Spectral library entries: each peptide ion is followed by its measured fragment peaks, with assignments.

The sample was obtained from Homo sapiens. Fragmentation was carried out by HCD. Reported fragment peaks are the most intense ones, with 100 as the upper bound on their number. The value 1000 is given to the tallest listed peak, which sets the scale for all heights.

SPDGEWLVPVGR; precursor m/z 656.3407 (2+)
110.072|12; 120.081|13; 136.076|10; 147.113|11; 157.098|67 [a2]; 159.092|32 [imm. W]; 169.134|17 [int. VP-CO]; 175.120|43 [y1]; 185.093|69 [b2]; 187.072|10 [int. GE];
197.130|26 [int. VP]; 200.141|48; 207.113|13; 213.088|56 [int. PD]; 228.135|19; 232.141|50 [y2]; 243.135|13; 261.128|43; 270.110|18 [int. PDG]; 274.094|18;
282.109|43 [b3-H2O]; 294.953|11; 300.119|68 [b3]; 300.173|11 [int. WL]; 357.141|19 [b4]; 366.142|10; 368.231|13; 399.154|36 [int. PDGE]; 428.263|1000 [y4]; 429.058|11;
451.147|11; 458.189|36 [a5]; 468.173|67 [b5-H2O]; 486.183|130 [b5]; 527.332|344 [y5]; 585.241|18; 610.249|11; 640.416|268 [y6]; 644.272|11 [a6]; 654.256|44 [b6-H2O];
672.268|38 [b6]; 698.325|12; 767.335|54 [b7-H2O]; 768.350|14; 785.352|50 [b7]; 826.496|242 [y7]; 856.432|17; 866.407|45 [b8-H2O]; 884.419|138 [b8]; 955.541|18 [y8];
1012.565|62 [y9]; 1040.180|11; 1080.517|11; 1127.593|38 [y10]; 1128.591|41 [y10 13C]
Posterior probability: 99%

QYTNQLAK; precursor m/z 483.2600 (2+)
111.046|367; 129.056|197; 129.104|963 [y1-H2O]; 130.088|737 [y1-NH3]; 136.077|752 [imm. Y]; 147.114|942 [y1]; 153.067|54; 158.356|54; 175.120|139; 178.750|59;
183.114|465; 185.166|351; 200.141|119 [y2-H2O]; 201.125|409 [y2-NH3]; 202.088|133; 216.098|68 [int. TN]; 218.153|826 [y2]; 226.087|90; 231.916|66; 242.189|74;
243.112|95 [int. NQ]; 246.126|643; 247.110|1000; 253.142|513; 253.165|76; 264.137|152 [a2]; 274.120|141 [b2-H2O]; 275.103|122 [b2-NH3]; 278.186|69; 281.980|81;
300.059|79; 305.993|89; 309.646|88; 331.237|417 [y3]; 344.161|170 [int. TNQ]; 356.196|133 [int. NQL]; 370.223|122; 381.178|127; 388.294|91; 417.419|94;
442.271|403 [y4-NH3]; 459.295|181 [y4]; 465.747|133; 472.186|140; 474.257|778 [parent-H2O(2+)]; 475.271|201; 489.217|154 [b4-H2O]; 506.241|195; 522.271|118; 551.359|164;
573.338|387 [y5]; 600.252|142; 616.839|104; 617.273|816 [b5-H2O]; 619.266|108; 674.391|936 [y6]; 702.372|114; 730.361|371 [b6-H2O]; 731.354|136 [b6-NH3]; 739.445|341;
751.361|438; 801.397|128 [b7-H2O]
Posterior probability: 99%

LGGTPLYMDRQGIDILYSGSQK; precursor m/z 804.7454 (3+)
100.014|62; 101.071|111 [imm. Q]; 109.040|64; 110.071|394; 120.081|351; 129.102|176 [y1-H2O]; 130.086|123 [y1-NH3]; 136.076|372 [imm. Y]; 143.118|127 [a2]; 147.113|306 [y1];
156.076|84; 169.134|92; 171.112|274 [b2]; 183.149|475; 185.165|165; 199.108|84; 211.144|498; 213.160|165; 216.098|134 [int. GGT]; 228.134|319 [b3];
269.405|76; 283.176|79; 301.186|128 [a4]; 311.171|90 [b4-H2O]; 329.182|116 [b4]; 341.219|91; 416.986|98; 419.223|79 [y4]; 461.252|78; 465.786|82;
470.751|342; 499.402|87; 506.258|258 [y5]; 640.298|83; 669.316|385 [y6]; 669.827|119; 695.353|120; 726.305|153; 730.011|91; 732.881|129 [y13(2+)];
746.699|90; 750.376|108 [b14-H2O(2+)]; 760.380|112; 790.902|97; 816.366|93; 818.399|293; 855.926|133 [y15(2+)]; 895.484|101 [y8]; 898.469|97; 914.976|132;
937.458|326 [y16(2+)]; 937.952|474 [y16(2+) 13C]; 940.492|135; 972.997|121; 975.139|290; 975.361|105; 994.005|127 [y17(2+)]; 994.996|138; 1010.517|131 [y9]; 1042.531|1000 [y18(2+)];
1044.016|360; 1144.536|108; 1150.573|338; 1747.766|97
Posterior probability: 99%

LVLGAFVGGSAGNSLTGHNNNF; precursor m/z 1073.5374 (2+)
110.072|37 [imm. H]; 120.081|178 [imm. F]; 171.113|68 [int. LG]; 185.165|284 [a2]; 213.160|374 [b2]; 219.114|42 [int. AF]; 219.149|52 [int. FV-CO]; 229.094|36 [int. NN]; 239.176|53; 242.150|242 [int. LGA];
247.145|41 [int. FV]; 270.182|83 [int. VLG]; 276.135|202 [int. GAF]; 284.198|36; 287.212|32; 296.198|33; 313.224|77; 315.207|59; 318.181|41 [int. AFV]; 326.244|51 [b3];
327.240|74; 341.219|294 [int. VLGA]; 344.196|42; 347.208|62; 355.234|139; 360.228|41; 361.224|165; 375.203|194 [int. GAFV]; 383.266|97 [b4]; 389.219|231 [int. LGAF];
409.281|90; 426.309|175 [a5]; 443.267|135; 454.303|242 [b5]; 457.283|32; 460.293|199; 474.308|42; 485.315|52; 488.288|481; 502.303|137;
508.350|54; 537.218|33; 542.336|63; 545.309|43; 553.374|49; 556.351|161; 559.364|55; 573.378|222 [a6]; 583.363|34 [b6-H2O]; 587.357|242;
601.372|406 [b6]; 628.250|48 [y5-NH3]; 644.384|34; 645.276|182 [y5]; 655.420|60; 672.446|82 [a7]; 685.273|84 [y6-NH3]; 700.441|153 [b7]; 702.297|323 [y6]; 757.463|40 [b8];
786.320|91 [y7-NH3]; 803.344|314 [y7]; 838.376|43 [y17-NH3(2+)]; 882.409|34 [y18(2+)]; 911.433|33; 916.429|98 [y8]; 939.430|105; 955.435|39; 958.950|43 [y20-NH3(2+)]; 967.461|49 [y20(2+)];
986.433|40 [y9-NH3]; 1003.460|156 [y9]; 1038.499|41; 1053.471|85; 1100.477|34 [y10-NH3]; 1117.503|76 [y10]; 1157.503|93 [y11-NH3]; 1167.519|95; 1174.526|289 [y11]; 1228.542|54 [y12-NH3];
1245.562|201 [y12]; 1281.563|84; 1305.170|43; 1315.575|39 [y13-NH3]; 1332.596|147 [y13]; 1371.614|34 [y14-H2O]; 1372.593|85 [y14-NH3]; 1389.618|237 [y14]; 1411.613|57; 1412.599|61;
1428.636|105 [y15-H2O]; 1429.616|330 [y15-NH3]; 1446.640|1000 [y15]; 1527.698|44 [y16-H2O]; 1528.693|124 [y16-NH3]; 1545.706|340 [y16]; 1675.757|64 [y17-NH3]; 1692.778|180 [y17]; 1763.798|36 [y18]; 1820.842|70 [y19]
Posterior probability: 99%

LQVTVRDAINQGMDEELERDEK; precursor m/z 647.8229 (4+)
101.071|78 [imm. Q]; 102.055|67 [imm. E]; 104.053|72 [imm. M]; 120.081|80; 129.102|210 [y1-H2O]; 130.086|143 [y1-NH3]; 131.118|646; 132.077|56; 136.076|140; 147.113|225 [y1];
173.129|49 [int. VT-CO]; 183.113|44 [int. VT-H2O]; 197.129|40; 200.139|51 [int. QV-CO]; 201.123|66 [int. VT]; 208.097|142; 214.155|71 [a2]; 217.081|33 [int. DE-CO]; 225.123|362 [b2-NH3]; 226.082|45;
228.134|44 [int. QV]; 240.134|67; 242.150|1000 [b2]; 243.111|78 [int. NQ]; 245.077|59 [int. DE]; 258.145|399 [y2-H2O]; 259.093|29 [int. EE]; 276.155|476 [y2]; 341.219|84 [b3]; 391.181|35 [y3];
395.209|45 [y6(2+)]; 428.257|27; 435.247|29; 442.256|45 [b8(2+)]; 459.729|41 [y7(2+)]; 499.276|43; 515.248|52 [y8-H2O(2+)]; 524.252|125 [y8(2+)]; 527.787|63; 547.283|99 [y4];
571.319|37; 581.765|92 [y9(2+)]; 615.049|77; 615.297|70; 639.316|28; 642.364|80; 656.373|48; 675.795|229 [y11(2+)]; 676.311|181; 677.333|42;
716.345|55 [y18(3+)]; 731.313|104 [y12-NH3(2+)]; 739.825|50 [y12(2+)]; 744.351|98; 750.022|348 [y19(3+)]; 753.389|52; 755.446|150; 770.417|56; 771.407|42 [y6-H2O]; 771.696|36;
772.344|64; 777.044|69; 777.373|192; 779.321|34; 783.046|993 [y20(3+)]; 788.330|40 [y13-NH3(2+)]; 789.413|114 [y6]; 796.847|154 [y13(2+)]; 814.054|34; 814.385|78;
819.739|33; 820.057|293; 825.731|200 [y21(3+)]; 842.389|28; 866.478|46 [b8-NH3]; 869.487|97; 883.504|111 [b8]; 887.379|38; 890.416|38; 898.472|28;
918.459|72 [y7]; 955.489|29; 986.957|76; 996.593|46 [b9]; 997.553|60; 1027.980|43; 1029.485|32 [y8-H2O]; 1036.491|252; 1047.493|93 [y8]; 1054.565|64;
1075.431|40; 1092.014|47; 1100.520|32; 1101.016|76; 1144.514|31 [y9-H2O]; 1162.521|149 [y9]; 1165.554|28 [y20-NH3(2+)]; 1293.551|37; 1300.640|34; 1350.583|73 [y11]
Posterior probability: 99%